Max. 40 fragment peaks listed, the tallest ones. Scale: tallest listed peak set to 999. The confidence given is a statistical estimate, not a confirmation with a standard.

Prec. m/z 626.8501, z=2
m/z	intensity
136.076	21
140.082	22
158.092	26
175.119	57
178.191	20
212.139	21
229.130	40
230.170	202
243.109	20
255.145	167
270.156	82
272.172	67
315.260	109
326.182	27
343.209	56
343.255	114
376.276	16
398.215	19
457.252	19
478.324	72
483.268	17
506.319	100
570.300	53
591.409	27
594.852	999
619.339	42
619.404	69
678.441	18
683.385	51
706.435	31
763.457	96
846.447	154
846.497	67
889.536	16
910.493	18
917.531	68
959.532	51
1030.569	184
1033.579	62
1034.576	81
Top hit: (+229.16)-IYISGM(+15.99)APR
Posterior probability: 0.99
Not ruled out: none found
Mods: a TMT 6/10/11-plex tag on the N-terminus and oxidation on M6
Formula: C53[13C]4H94N13[15N]O15S
Matched intensity: 79%
Bond coverage: 8 of 8
Source protein: Vitronectin (VTN, P04004)
Observed mass: 1251.686 Da
Marked peaks: 594.852 = parent-CH4SO²⁺; 230.170 = intact tag; 255.145 = y2-NH3; 846.447 = y8-CH4SO; 343.255 = b1; 315.260 = a1; 506.319 = b2; 763.457 = b5; 478.324 = a2; 619.404 = b3; 917.531 = b7-CH4SO; 846.497 = b6-CH4SO; 272.172 = y2; 175.119 = y1; 343.209 = y3; 570.300 = y6-CH4SO; 683.385 = y7-CH4SO; 706.435 = b4; 326.182 = y3-NH3; 591.409 = a3; 158.092 = y1-NH3; 136.076 = imm Y; 678.441 = a4; 910.493 = b6; 483.268 = y5-CH4SO

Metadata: The specimen is from Homo sapiens. The protease here was trypsin. MS/MS on Q Exactive, fragmentation by HCD.